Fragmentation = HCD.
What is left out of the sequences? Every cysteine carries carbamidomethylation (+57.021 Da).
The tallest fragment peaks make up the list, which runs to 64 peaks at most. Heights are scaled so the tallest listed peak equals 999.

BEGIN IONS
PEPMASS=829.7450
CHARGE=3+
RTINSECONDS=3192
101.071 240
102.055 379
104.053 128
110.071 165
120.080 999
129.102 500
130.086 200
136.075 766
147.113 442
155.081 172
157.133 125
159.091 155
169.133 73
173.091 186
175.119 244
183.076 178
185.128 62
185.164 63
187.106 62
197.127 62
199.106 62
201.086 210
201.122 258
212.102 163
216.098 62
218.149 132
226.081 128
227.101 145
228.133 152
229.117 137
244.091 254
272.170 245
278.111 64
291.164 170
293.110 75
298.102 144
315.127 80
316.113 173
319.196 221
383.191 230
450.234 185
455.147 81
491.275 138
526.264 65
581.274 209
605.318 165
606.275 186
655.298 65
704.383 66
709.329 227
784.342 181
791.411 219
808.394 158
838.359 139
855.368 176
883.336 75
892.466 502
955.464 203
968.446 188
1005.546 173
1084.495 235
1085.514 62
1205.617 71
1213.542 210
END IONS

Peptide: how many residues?
The peptide is 24 residues long.

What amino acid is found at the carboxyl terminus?
K, that is, lysine.

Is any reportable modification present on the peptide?
The answer is no.

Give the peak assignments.
y9	892.466
y1-H2O	129.102
y1	147.113
Imm-E	102.055
y8	791.411
y1-NH3	130.086
b9	968.446
b7	784.342
b8	855.368
y10	1005.546
y3	291.164
y6	605.318
b2	212.102
y16-NH3++	808.394
b8-NH3	838.359
y5	491.275
int NEA	315.127
y12	1205.617
y7	704.383
b5	526.264
b6	655.298

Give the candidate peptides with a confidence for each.
PNSNLEEAINEAEAITSVNSLGSK, confident

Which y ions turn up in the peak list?
y1, y3, y5, y6, y7, y8, y9, y10 and y12.

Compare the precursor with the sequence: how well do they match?
Since the calculated m/z is 829.7452, the error works out to -0.2 ppm.

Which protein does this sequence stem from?
Endonuclease domain-containing 1 protein (ENDOD1, O94919), residues 104 to 127.

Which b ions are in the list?
b2, b5, b6, b7, b8 and b9.